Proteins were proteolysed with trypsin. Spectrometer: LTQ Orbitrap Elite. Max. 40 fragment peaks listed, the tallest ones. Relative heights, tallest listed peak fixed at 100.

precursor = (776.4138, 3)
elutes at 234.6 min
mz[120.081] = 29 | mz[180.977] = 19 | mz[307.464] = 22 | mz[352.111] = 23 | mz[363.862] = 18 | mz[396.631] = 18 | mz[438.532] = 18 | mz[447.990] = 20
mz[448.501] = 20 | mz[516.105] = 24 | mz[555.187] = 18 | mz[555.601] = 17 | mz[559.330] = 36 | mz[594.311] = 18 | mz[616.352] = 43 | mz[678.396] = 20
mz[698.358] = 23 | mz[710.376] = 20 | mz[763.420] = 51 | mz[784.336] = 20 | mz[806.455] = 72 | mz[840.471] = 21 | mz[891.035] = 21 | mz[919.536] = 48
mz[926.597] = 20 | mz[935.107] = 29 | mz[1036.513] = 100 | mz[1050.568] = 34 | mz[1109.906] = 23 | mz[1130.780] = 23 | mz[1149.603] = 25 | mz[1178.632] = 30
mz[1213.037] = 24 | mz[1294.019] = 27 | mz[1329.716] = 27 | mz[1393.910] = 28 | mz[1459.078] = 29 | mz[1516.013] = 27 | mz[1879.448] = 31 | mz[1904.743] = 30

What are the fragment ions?
120.081 F immonium, 559.330 b3, 616.352 b4, 678.396 y5, 763.420 b5, 806.455 y6, 919.536 y7, 1036.513 b8, 1050.568 y8, 1149.603 b9, 1178.632 y9

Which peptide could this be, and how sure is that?
[TMT6plex]-TLDGFTDGLQMLQYINLR (0.99)

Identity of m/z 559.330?
m/z 559.330 is due to b3, that is, the first 3 residues (TLD), charge 1+.

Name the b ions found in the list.
b3, b4, b5, b8 and b9.